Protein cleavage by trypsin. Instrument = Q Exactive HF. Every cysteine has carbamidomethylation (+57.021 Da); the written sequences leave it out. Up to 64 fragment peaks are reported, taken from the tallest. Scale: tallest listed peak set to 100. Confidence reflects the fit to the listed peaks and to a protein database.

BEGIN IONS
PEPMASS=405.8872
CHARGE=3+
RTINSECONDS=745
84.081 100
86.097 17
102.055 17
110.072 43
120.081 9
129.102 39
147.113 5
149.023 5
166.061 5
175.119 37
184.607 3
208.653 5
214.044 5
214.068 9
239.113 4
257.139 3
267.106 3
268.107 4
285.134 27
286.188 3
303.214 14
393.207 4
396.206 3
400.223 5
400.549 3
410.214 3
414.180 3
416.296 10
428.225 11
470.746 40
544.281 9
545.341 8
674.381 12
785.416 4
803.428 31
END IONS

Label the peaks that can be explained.
175.119 is y1 +R | 303.214 is y2 +K | 416.296 is y3 +I | 208.653 is y3^2 | 545.341 is y4 +E | 674.381 is y5 +E | 803.428 is y6 +E | 470.746 is y7^2 +H | 544.281 is y8^2 +F | 286.188 is y2-NH3 | 785.416 is y6-H2O | 393.207 is y6-H2O^2 | 396.206 is b3-NH3 | 257.139 is int(FH-CO) | 285.134 is int(FH) | 414.180 is int(FHE) | 84.081 is immonium K-NH3 | 86.097 is immonium L/I | 102.055 is immonium E | 110.072 is immonium H | 120.081 is immonium F

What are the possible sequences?
KFHEEEIKR
Chance of being right: 0.99